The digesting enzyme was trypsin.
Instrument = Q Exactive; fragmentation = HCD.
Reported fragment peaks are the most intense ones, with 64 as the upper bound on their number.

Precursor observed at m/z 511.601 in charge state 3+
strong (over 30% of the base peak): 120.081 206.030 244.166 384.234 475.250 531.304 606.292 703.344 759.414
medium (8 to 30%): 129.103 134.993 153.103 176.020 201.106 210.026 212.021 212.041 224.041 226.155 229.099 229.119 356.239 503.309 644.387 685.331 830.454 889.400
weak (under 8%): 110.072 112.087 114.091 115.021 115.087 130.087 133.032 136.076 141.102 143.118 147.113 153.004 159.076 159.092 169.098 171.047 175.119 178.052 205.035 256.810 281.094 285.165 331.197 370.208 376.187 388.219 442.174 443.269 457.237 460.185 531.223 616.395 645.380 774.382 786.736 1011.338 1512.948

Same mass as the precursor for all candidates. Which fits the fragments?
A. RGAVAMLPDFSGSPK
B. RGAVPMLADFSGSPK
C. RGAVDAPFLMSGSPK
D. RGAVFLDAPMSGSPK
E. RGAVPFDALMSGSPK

Best fit: D
Matched b and y ion counts: 7 for A, 7 for B, 8 for C, 15 for D and 8 for E.

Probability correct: 0.99
Identified fragments: y(1) 147.113, y(2) 244.166, y(3) 331.197, y(4) 388.219, y(5) 475.250, y(6) 606.292, y(7) 703.344, y(8) 774.382, y(9) 889.400, b(3) 285.165, b(4) 384.234, b(5) 531.304, b(6) 644.387, b(7) 759.414, b(8) 830.454, y(1)-H2O 129.103, y(1)-NH3 130.087, y(2)-H2O 226.155, y(4)-H2O 370.208, y(5)-H2O 457.237, y(7)-H2O 685.331, a(4) 356.239, a(5) 503.309, a(6) 616.395, AP-CO internal 141.102, AP internal 169.098, PM-CO internal 201.106, PM internal 229.099, LD internal 229.119, FLD internal 376.187, PMSGS internal 460.185, imm R-NH3 112.087, imm F 120.081